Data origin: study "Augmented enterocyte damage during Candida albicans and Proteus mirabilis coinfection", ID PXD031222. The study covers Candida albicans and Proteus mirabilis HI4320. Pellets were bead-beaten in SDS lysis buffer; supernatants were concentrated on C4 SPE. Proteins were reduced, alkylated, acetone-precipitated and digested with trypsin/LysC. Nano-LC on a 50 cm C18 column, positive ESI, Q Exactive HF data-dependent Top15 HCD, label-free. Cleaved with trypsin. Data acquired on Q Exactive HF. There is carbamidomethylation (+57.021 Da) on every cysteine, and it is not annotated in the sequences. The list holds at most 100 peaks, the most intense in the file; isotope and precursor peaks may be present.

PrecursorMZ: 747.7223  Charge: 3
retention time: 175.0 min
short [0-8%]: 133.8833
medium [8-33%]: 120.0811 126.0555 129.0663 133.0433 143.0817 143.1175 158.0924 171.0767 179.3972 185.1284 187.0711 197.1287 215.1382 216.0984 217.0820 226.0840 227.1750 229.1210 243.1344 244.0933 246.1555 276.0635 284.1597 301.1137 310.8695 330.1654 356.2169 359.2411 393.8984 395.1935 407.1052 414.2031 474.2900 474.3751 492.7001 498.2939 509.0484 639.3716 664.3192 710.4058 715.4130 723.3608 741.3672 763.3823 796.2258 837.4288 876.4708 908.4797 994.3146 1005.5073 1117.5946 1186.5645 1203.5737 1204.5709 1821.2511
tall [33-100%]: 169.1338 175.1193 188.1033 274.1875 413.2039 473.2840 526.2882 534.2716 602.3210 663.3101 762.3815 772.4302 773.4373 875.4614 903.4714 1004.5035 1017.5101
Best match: NTPVSELIALGENMGLENLAR
Confidence: near certain
Next best: none in contention
Calculated mass: 2240.1471 Da
Mass error: -0.9 ppm
Intensity explained: 49%
Backbone bonds with an ion: 12 of 20
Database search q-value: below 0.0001
From protein: Transcription termination factor Rho (rho, B4F1V5)
Position in protein: 8-28
Organism: Proteus mirabilis
Observed mass: 2240.145 Da
Fragment matches:
m/z 772.4302: y7
m/z 175.1193: y1
m/z 773.4373: y7 M+1
m/z 473.2840: y4
m/z 602.3210: y5
m/z 413.2039: internal PVSE
m/z 903.4714: y8
m/z 188.1033: a2
m/z 526.2882: internal PVSEL
m/z 1017.5101: y9
m/z 1203.5737: y11
m/z 715.4130: y6
m/z 216.0984: b2
m/z 330.1654: internal SEL
m/z 395.1935: b4-NH3
m/z 723.3608: b7-H2O
m/z 1204.5709: y11 M+1
m/z 908.4797: b9-NH3
m/z 301.1137: internal GEN
m/z 158.0924: y1-NH3
m/z 414.2031: internal PVSE M+1
m/z 284.1597: internal PVS
m/z 639.3716: internal PVSELI
m/z 1186.5645: y11-NH3
m/z 246.1555: y2
m/z 359.2411: y3
m/z 356.2169: internal ELI
m/z 741.3672: b7
m/z 837.4288: b8-NH3
m/z 474.2900: y4 M+1